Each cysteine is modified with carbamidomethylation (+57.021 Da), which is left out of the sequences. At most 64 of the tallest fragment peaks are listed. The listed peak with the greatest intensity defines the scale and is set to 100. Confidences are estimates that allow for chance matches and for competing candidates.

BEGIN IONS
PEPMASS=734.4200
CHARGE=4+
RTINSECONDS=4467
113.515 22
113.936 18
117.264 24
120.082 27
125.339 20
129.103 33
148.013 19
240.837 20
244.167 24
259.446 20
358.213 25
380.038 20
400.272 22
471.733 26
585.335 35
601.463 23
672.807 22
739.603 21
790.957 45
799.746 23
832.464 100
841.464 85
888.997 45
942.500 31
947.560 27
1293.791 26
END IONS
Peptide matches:
1) VTFPVRVFHLLGVDTLVVTNAAGGLNPK, fairly high
Chemical formula: C136H220N36O36
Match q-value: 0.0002
Protein match: Purine nucleoside phosphorylase (PNP, P00491)
Residues: 96-123
Organism: Homo sapiens
Fragment assignments: 120.082 -> imm(F), 129.103 -> y1-H2O, 244.167 -> y2, 358.213 -> y3, 585.335 -> y6, 790.957 -> b14 2+, 832.464 -> b15-H2O 2+, 841.464 -> y9, 888.997 -> b16-H2O 2+, 942.500 -> y10, 947.560 -> b17 2+

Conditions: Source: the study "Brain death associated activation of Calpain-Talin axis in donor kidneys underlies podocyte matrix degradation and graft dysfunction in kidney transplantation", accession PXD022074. The sample was taken from Homo sapiens. Experimental condition: run type: fraction series; material: kidney cortex biopsy, pooled; fraction: gel slice 17. Protease used: trypsin. Data were collected on Q Exactive HF.